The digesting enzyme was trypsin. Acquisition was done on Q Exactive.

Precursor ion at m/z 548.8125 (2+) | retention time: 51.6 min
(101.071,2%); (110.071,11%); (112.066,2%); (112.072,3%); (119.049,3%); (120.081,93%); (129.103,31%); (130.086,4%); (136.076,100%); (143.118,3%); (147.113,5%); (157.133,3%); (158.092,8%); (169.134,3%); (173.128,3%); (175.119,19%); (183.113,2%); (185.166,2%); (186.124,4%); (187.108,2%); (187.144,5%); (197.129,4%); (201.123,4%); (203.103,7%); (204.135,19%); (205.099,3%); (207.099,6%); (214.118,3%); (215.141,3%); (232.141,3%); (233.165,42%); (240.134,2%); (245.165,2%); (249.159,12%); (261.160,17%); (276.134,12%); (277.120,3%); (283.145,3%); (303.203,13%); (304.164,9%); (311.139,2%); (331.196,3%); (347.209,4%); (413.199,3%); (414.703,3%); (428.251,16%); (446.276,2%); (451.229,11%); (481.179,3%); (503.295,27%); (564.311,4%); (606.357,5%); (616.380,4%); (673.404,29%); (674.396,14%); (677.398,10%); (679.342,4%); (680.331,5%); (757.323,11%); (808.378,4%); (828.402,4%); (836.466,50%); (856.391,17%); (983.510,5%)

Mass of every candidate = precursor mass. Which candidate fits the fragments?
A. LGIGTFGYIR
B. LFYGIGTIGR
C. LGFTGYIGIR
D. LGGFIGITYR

LFYGIGTIGR, choice B.

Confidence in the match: 99%
Fragment ions: 175.119 [y_1], 232.141 [y_2], 446.276 [y_4], 503.295 [y_5], 616.380 [y_6], 673.404 [y_7], 836.466 [y_8], 261.160 [b_2], 158.092 [y_1-NH3], 233.165 [a_2], 187.144 [internal TI-CO], 197.129 [internal TI-H2O], 215.141 [internal TI], 283.145 [internal FY-CO], 311.139 [internal FY], 120.081 [imm F], 136.076 [imm Y]